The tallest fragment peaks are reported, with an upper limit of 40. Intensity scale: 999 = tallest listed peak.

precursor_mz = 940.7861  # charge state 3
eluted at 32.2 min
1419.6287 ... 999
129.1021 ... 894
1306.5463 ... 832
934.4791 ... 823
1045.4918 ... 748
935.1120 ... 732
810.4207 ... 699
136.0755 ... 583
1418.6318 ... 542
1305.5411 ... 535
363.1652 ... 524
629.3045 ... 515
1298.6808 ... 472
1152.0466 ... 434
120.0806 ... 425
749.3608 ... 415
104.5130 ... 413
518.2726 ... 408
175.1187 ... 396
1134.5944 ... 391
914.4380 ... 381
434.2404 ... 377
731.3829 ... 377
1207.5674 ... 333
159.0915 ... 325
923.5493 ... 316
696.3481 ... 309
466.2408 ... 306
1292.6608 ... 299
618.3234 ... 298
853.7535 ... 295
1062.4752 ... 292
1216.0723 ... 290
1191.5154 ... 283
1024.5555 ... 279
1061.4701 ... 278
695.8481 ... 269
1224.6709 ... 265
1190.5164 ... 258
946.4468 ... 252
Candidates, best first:
- FNKQNVFDYGWESASLGKMTANNAK - 90%
Mods: none
Calculated monoisotopic mass: 2819.3337 Da
Error: +1.0 ppm
Share of listed intensity explained: 47%
Bonds covered: 10 of 24
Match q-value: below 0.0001
Organism: Akkermansia muciniphila
Observed mass: 2819.336 Da
Peak labels:
618.3234,y6
749.3608,y7
934.4791,y9
1134.5944,y11
1292.6608,y13
914.4380,y17(2+)
1045.4918,y19(2+)
1152.0466,y21(2+)
1216.0723,y22(2+)
853.7535,y23(3+)
518.2726,b4
731.3829,b6
129.1021,y1-H2O
1207.5674,y22-NH3(2+)
935.1120,prec-NH3(3+)
120.0806,immonium F
136.0755,immonium Y
159.0915,immonium W
Likely interfering peptide: AAYGVLDEDSMVYYQR, 2+, precursor 940.43. Ions: y1 175.1187, b4 363.1652, y3 466.2408, y4 629.3045, y7 946.4468, y8 1061.4701, y9 1190.5164, y10 1305.5411, y11 1418.6318

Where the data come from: Sample source (organism): Akkermansia muciniphila ATCC BAA-835. The protease here was trypsin. Instrument used: Orbitrap Exploris 480. Fragmentation used: HCD.